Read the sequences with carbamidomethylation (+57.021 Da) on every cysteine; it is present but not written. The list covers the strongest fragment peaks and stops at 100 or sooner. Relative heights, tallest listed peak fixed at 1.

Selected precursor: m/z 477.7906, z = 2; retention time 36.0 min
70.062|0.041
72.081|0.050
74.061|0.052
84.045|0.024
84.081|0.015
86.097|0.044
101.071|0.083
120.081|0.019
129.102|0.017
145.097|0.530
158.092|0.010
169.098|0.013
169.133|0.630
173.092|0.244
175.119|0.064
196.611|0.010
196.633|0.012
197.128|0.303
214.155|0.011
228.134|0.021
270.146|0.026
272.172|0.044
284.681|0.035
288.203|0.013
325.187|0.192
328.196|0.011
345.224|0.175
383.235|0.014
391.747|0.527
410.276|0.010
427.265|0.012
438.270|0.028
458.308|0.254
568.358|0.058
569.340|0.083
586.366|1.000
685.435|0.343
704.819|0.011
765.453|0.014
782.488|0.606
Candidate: TAPVQLGLR (high)
Molecular formula: C42H75N13O12 | Theoretical neutral mass: 953.5658 Da | Bonds covered: 8 of 8 | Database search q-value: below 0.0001 | Organism: Sordaria macrospora | Measured neutral mass: 953.567 Da
Annotation: 72.081 is Imm-V | 74.061 is a1 | 84.045 is Imm-Q-17 | 86.097 is Imm-L/I | 101.071 is Imm-Q | 145.097 is a2 | 158.092 is y1-17 | 169.098 is int. AP | 169.133 is int. PV-28 | 173.092 is b2 | 175.119 is y1 | 197.128 is int. PV | 228.134 is int. VQ | 270.146 is b3 | 288.203 is y2 | 325.187 is int. PVQ | 328.196 is y3-17 | 345.224 is y3 | 383.235 is y7-17^2+ | 391.747 is y7^2+ | 427.265 is y8^2+ | 438.270 is int. PVQL | 458.308 is y4 | 569.340 is y5-17 | 586.366 is y5 | 685.435 is y6 | 782.488 is y7

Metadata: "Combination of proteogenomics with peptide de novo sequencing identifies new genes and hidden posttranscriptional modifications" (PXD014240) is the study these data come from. The analysed material came from Sordaria macrospora. Experimental condition: strain: R19027 (wild type); genotype: wild type; genome: PRJNA391581; material: mycelium; time: 7 days; medium: BMM liquid medium; method: trypsin digestion, pH 8. Digested with trypsin.